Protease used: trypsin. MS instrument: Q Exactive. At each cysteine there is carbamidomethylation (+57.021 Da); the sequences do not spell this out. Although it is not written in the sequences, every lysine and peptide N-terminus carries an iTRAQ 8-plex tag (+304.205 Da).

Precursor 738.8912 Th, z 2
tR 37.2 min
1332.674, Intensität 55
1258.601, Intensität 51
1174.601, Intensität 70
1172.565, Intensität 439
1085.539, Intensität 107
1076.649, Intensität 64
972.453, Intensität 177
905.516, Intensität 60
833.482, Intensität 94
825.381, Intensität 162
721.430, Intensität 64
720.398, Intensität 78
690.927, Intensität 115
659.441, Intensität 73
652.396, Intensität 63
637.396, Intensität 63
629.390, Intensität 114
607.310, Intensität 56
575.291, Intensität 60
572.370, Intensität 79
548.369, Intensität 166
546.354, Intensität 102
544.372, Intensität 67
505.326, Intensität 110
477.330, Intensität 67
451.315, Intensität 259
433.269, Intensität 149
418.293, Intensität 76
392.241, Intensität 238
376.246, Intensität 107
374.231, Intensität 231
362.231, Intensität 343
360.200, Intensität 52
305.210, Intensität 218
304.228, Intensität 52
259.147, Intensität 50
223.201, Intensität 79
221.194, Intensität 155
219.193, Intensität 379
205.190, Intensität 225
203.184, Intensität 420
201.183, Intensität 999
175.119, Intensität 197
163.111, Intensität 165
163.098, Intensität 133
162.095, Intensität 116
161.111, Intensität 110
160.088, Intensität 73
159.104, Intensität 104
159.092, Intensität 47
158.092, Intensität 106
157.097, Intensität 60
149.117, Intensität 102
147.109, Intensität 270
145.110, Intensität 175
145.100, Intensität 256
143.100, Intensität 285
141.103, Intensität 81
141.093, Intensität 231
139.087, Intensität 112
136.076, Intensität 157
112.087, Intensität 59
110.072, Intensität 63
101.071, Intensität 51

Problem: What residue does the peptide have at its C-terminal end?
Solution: That is arginine (R).

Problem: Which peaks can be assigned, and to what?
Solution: 392.241: b1 | 305.210: whole tag | 175.119: y1 | 972.453: y8 | 825.381: y7 | 136.076: imm(Y) | 505.326: b2 | 1085.539: y9 | 158.092: y1-NH3 | 477.330: a2 | 721.430: b4-H2O | 652.396: b3 | 575.291: y5 | 112.087: imm(R-NH3) | 360.200: y3 | 101.071: imm(Q)

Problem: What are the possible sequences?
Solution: SLFSYNTQGR (secure, 99%)

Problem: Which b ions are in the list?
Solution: b1, b2 and b3.

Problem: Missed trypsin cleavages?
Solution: Zero missed sites.